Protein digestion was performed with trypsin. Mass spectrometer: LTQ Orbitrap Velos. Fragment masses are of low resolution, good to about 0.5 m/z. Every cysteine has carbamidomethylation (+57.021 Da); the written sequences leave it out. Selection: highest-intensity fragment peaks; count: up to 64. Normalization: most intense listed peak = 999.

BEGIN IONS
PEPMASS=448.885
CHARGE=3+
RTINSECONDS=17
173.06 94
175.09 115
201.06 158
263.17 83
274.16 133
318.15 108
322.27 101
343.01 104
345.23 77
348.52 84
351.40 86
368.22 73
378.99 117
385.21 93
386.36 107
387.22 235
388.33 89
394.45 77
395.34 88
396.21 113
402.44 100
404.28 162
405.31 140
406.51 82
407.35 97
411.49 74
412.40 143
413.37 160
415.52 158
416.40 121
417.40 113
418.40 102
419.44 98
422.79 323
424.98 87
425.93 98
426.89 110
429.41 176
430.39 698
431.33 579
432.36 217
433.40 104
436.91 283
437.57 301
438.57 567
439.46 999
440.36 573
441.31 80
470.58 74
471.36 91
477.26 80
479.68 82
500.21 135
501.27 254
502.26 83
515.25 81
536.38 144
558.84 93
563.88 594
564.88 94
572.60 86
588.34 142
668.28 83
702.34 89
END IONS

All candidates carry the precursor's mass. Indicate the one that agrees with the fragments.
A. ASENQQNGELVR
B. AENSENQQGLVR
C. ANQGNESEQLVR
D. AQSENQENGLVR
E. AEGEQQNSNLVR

E. Matches among the b and y ions: 4 for A, 7 for B, 6 for C, 4 for D and 12 for E.

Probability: 0.99
Peak identities:
- y10-18(2+), 563.88
- b8(2+), 422.79
- y4, 501.27
- y3, 387.22
- b2, 201.06
- b10(2+), 536.38
- y5, 588.34
- y2, 274.16
- y1, 175.09
- b6(2+), 322.27
- a2, 173.06
- y6, 702.34
- y4 13C, 502.26
- b9(2+) or y8(2+), 479.68
- b5, 515.25